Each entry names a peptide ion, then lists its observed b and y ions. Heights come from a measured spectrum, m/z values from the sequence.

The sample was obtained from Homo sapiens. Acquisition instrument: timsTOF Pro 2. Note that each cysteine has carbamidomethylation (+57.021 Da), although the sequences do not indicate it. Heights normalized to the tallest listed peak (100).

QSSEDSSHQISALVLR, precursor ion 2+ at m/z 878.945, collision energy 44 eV
```
- 288.203 100 = y2
- 387.271 46 = y3
- 658.425 62 = y6
- 771.509 93 = y7
- 899.567 56 = y8
- 1099.465 8 = b10
```

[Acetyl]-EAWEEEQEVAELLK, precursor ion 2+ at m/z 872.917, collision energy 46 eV
```
- 260.197 85 = y2
- 373.281 100 = y3
- 502.324 87 = y4
- 573.361 86 = y5
- 687.262 21 = b5
- 1172.474 62 = b9
- 1243.511 39 = b10
- 1372.554 31 = b11
- 1485.638 45 = b12
```

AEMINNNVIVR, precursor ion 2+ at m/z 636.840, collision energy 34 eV
```
- 600.383 80 = y5
- 673.297 46 = b6
- 714.426 66 = y6
- 828.469 100 = y7
- 941.553 46 = y8
- 1072.593 54 = y9
```

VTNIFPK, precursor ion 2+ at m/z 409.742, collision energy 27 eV
```
- 244.166 54 = y2
- 391.234 77 = y3
- 504.318 60 = y4
- 618.361 100 = y5
- 719.409 36 = y6
```

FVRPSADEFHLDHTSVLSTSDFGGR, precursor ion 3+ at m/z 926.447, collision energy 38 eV
```
- 650.328 62 = b11 2+
- 739.337 30 = y7
- 773.394 11 = b7
- 796.389 74 = y15 2+
- 826.369 42 = y8
- 826.894 100 = b14 2+
- 919.945 59 = b16 2+
- 1125.553 21 = y11
- 1186.564 22 = b10
- 1299.648 28 = b11
- 1363.660 32 = y13
```

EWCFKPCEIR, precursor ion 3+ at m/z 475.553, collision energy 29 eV
```
- 288.203 10 = y2
- 289.142 16 = y4 2+
- 401.716 32 = y6 2+
- 417.246 13 = y3
- 475.250 14 = y7 2+
- 555.265 6 = y8 2+
- 577.276 21 = y4
- 674.329 100 = y5
- 802.424 11 = y6
- 949.492 6 = y7
- 1109.523 4 = y8
```

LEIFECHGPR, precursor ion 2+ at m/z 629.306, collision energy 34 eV
```
- 466.252 100 = y4
- 626.283 48 = y5
- 755.325 43 = y6
- 902.394 37 = y7
- 929.419 47 = b7
- 1015.478 43 = y8
```

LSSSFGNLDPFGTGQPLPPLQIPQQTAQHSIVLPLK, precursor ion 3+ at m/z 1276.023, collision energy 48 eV
```
- 260.197 13 = y2
- 357.250 19 = y3
- 375.187 9 = b4
- 470.334 25 = y4
- 522.256 12 = b5
- 553.340 7 = y10 2+
- 569.402 7 = y5
- 603.864 9 = y11 2+
- 682.486 11 = y6
- 693.320 12 = b7
- 769.518 7 = y7
- 780.449 28 = y14 2+
- 806.404 21 = b8
- 836.991 13 = y15 2+
- 901.020 14 = y16 2+
- 906.577 11 = y8
- 921.431 49 = b9
- 1006.089 14 = y18 2+
- 1018.484 6 = b10
- 1034.636 5 = y9
- 1054.615 100 = y19 2+
- 1105.673 5 = y10
- 1159.683 17 = y21 2+
- 1165.552 2 = b11
- 1206.720 5 = y11
- 1222.574 7 = b12
- 1252.223 6 = y23 2+
- 1302.747 6 = y24 2+
- 1323.622 7 = b13
- 1331.258 10 = y25 2+
- 1334.779 4 = y12
- 1380.643 3 = b14
- 1404.792 7 = y26 2+
- 1453.319 7 = y27 2+
- 1508.702 18 = b15
- 1510.832 9 = y28 2+
- 1559.890 12 = y14
- 1652.906 7 = y31 2+
```

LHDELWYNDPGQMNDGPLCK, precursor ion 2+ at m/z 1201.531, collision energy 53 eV
```
- 574.302 100 = y5
- 934.412 37 = y8
- 957.446 70 = b7
- 1186.516 41 = b9
- 1216.545 92 = y11
```

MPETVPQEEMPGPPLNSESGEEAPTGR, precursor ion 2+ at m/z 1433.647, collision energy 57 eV
```
- 430.241 60 = y4
- 558.259 99 = b5
- 630.321 45 = y6
- 783.371 100 = b7
- 1172.496 20 = b10
- 1694.798 39 = y17
```

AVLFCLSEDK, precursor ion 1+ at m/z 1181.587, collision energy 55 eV
```
- 431.265 13 = b4
- 478.214 100 = y4
- 591.296 34 = b5
- 591.298 45 = y5
- 751.329 42 = y6
- 791.412 39 = b7
- 898.398 62 = y7
- 920.455 36 = b8
- 1011.482 54 = y8
```